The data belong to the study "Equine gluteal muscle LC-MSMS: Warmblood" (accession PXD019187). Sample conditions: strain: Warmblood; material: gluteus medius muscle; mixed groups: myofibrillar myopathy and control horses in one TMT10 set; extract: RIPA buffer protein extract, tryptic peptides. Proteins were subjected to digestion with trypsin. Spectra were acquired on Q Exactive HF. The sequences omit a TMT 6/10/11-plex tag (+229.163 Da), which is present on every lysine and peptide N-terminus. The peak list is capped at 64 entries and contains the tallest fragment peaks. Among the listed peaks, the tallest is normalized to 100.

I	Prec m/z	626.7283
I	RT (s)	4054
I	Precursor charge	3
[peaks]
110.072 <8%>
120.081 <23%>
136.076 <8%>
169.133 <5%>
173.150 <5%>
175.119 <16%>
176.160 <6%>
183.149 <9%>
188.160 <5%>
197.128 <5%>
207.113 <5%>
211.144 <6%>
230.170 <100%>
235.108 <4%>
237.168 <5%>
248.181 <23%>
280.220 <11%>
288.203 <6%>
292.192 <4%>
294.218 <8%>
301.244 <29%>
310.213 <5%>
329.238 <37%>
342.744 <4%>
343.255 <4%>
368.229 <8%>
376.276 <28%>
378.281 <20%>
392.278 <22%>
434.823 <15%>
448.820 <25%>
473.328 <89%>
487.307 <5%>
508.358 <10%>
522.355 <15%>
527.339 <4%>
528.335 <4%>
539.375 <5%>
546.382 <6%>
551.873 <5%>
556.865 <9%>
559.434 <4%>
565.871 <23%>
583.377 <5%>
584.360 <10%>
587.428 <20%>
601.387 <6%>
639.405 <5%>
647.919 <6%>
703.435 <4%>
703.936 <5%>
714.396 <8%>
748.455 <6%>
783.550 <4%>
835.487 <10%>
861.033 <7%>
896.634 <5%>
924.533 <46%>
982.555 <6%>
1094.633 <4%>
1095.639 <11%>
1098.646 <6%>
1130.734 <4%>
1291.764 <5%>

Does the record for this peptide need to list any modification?
No.

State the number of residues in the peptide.
Length: 10 residues.

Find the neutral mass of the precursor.
Take the m/z, subtract 1.00728, multiply what remains by 3, and you get 1877.163 Da.

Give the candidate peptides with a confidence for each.
KPVLFSFQPK, 99%

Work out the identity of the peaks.
376.276 y1, 473.328 y2, 237.168 y2 2+, 601.387 y3, 748.455 y4, 835.487 y5, 982.555 y6, 1095.639 y7, 1291.764 y9, 587.428 b1, 294.218 b1 2+, 342.744 b2 2+, 783.550 b3, 392.278 b3 2+, 896.634 b4, 448.820 b4 2+, 522.355 b5 2+, 1130.734 b6, 565.871 b6 2+, 639.405 b7 2+, 703.435 b8 2+, 583.377 y3-H2O, 584.360 y3-NH3, 556.865 b6-H2O 2+, 559.434 a1, 169.133 int. PV-CO, 197.128 int. PV, 207.113 int. FS-CO, 235.108 int. FS, 310.213 int. PVL, 120.081 imm(F), 230.170 intact tag, 703.936 b8 2+ isotope

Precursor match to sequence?
Calculation gives m/z 626.7322, hence an error of -6.2 ppm.

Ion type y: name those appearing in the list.
y1, y2, y3, y4, y5, y6, y7 and y9.

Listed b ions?
b1, b2, b3, b4, b5, b6, b7 and b8.